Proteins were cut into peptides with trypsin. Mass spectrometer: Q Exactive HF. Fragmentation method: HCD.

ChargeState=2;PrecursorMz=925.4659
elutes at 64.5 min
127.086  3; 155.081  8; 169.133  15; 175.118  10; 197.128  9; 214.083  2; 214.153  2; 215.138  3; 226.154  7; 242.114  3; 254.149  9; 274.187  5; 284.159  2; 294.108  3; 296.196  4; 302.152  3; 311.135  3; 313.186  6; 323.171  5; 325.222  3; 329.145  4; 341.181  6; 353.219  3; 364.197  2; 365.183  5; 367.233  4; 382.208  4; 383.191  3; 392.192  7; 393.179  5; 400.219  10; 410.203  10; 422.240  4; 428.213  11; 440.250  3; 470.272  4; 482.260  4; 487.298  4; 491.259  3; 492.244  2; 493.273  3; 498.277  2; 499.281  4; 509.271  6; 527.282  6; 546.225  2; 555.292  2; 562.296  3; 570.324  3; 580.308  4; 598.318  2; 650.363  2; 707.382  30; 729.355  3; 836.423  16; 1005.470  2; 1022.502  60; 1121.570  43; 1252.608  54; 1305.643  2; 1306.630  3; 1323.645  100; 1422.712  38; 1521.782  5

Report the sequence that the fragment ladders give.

The precursor is at m/z 925.4659, its charge is 2+, and its neutral mass is 1848.917 Da.

y series, C-terminal end first, starting from the mass of water plus a proton (19.018):
y1 175.118: +156.100 = R
y2 274.187: +99.069 = V
y4 487.298: +213.111 = possibly G + R, or N + V (order not shown)
y5 650.363: +163.065 = Y
y6 707.382: +57.019 = G
y7 836.423: +129.041 = E
y8 1022.502: +186.079 = W
y9 1121.570: +99.068 = V
y10 1252.608: +131.038 = M
y11 1323.645: +71.037 = A
y12 1422.712: +99.067 = V
y13 1521.782: +99.070 = V
MH+ - last y ion: 328.14 = a stretch of undetermined residues

b series from the N-terminal end, starting value H+ (1.007):
b? 329.145: +328.138 = a stretch of undetermined residues
b? 428.213: +99.068 = V
b? 527.282: +99.069 = V
b? 598.318: +71.036 = A
b? 729.355: +131.037 = M

Reading, N- to C-terminus: [328.138 Da]VVAMVWEGY[213.111 Da]VR (unresolved stretches are given as masses).

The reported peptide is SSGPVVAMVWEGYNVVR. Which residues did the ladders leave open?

SSGP accounts for the 328.138 gap (calc. 328.138).
NV accounts for the 213.111 gap (calc. 213.111).
The peptide's calculated mass is 1848.919 Da.

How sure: very strong, 99%
Fragment annotation: 1323.645 [y(11)], 1022.502 [y(8)], 1252.608 [y(10)], 1121.570 [y(9)], 1422.712 [y(12)], 707.382 [y(6)], 836.423 [y(7)], 169.133 [int(PV-CO)], 428.213 [b(5)], 175.118 [y(1)], 400.219 [a(5)], 410.203 [b(5)-H2O], 254.149 [int(GPV)], 197.128 [int(PV)], 155.081 [int(GP)], 313.186 [int(NVV)], 341.181 [int(SGPV)], 509.271 [b(6)-H2O], 527.282 [b(6)], 1521.782 [y(13)], 274.187 [y(2)], 367.233 [int(PVVA)], 296.196 [int(PVV)], 329.145 [b(4)], 487.298 [y(4)], 580.308 [b(7)-H2O], 470.272 [y(4)-NH3], 127.086 [int(GP-CO)], 570.324 [a(7)], 729.355 [b(8)], 1306.630 [y(11)-NH3], 353.219 [int(GPVV)], 311.135 [b(4)-H2O], 242.114 [int(SGP)], 302.152 [int(VAM)], 214.083 [b(3)-H2O], 598.318 [b(7)], 1005.470 [y(8)-NH3], 650.363 [y(5)], 1305.643 [y(11)-H2O]